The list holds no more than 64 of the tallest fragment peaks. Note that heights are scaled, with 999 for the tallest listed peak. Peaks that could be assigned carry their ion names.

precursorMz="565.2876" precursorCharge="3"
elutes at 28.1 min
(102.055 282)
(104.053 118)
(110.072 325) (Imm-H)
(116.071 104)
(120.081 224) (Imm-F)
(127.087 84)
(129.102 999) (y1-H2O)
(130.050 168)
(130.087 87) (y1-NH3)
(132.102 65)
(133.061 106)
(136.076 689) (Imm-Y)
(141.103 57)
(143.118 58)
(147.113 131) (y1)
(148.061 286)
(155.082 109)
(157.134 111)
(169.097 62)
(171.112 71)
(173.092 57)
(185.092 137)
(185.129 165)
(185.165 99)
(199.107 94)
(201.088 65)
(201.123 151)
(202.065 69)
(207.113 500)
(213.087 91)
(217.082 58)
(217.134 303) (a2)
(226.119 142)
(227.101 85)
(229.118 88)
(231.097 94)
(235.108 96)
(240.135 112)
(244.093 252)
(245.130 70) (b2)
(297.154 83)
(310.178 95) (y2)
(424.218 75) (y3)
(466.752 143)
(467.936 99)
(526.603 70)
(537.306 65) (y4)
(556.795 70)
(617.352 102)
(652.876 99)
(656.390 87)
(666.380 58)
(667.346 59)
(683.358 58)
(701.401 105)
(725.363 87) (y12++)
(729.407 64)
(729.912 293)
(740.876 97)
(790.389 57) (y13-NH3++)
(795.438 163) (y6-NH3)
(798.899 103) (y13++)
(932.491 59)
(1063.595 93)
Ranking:
1. PFGNTHNNFKLNYK | 90%
Mods: none
Matched intensity: 38%
Cleavages seen: 6 of 13
Protein match: creatine kinase (C7ASM1)

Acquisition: The origin of the sample is Siniperca chuatsi. The sample: material: fermented fish (Chouguiyu); treatment: spontaneous fermentation; time: 8 days fermentation; extract: peptide extract (0.01 M HCl, ethanol deproteinised). Protease treatment was omitted before the peptides were measured. Fragmentation was carried out by HCD, with Q Exactive HF as the instrument.